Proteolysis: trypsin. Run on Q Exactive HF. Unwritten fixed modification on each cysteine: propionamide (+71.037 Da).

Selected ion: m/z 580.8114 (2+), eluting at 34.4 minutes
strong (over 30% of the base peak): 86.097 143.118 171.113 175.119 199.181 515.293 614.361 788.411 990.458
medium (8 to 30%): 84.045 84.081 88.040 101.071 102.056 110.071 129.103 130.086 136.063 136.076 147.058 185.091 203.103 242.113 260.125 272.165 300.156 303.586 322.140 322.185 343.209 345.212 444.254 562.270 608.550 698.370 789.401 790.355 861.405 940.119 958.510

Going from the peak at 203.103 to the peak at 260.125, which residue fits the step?
A residue mass of 57.021, that of glycine (G), matches the observed gap of 57.022.

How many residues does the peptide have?
Peptide length = 11 residues.

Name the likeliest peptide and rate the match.
TTGLCVATPAR
ID confidence: 0.90

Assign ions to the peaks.
175.12 (y_1 +R), 343.21 (y_3 +PA), 444.25 (y_4 +T), 515.29 (y_5 +A), 614.36 (y_6 +V), 788.41 (y_7 +C), 958.51 (y_9 +GL), 203.10 (b_2 +TT), 260.13 (b_3 +G), 185.09 (b_2-H2O), 242.11 (b_3-H2O), 86.10 (immonium L/I)

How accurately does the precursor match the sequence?
We calculate m/z 580.8082, so the error is +5.4 ppm.

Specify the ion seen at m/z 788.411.
The ion at m/z 788.411 is y_7, corresponding to the last 7 residues (CVATPAR), charge 1+.

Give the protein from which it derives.
Complement C4 (C4, P01030), residues 814 to 824 (shared; other genes: 1).

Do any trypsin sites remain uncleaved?
No missed sites.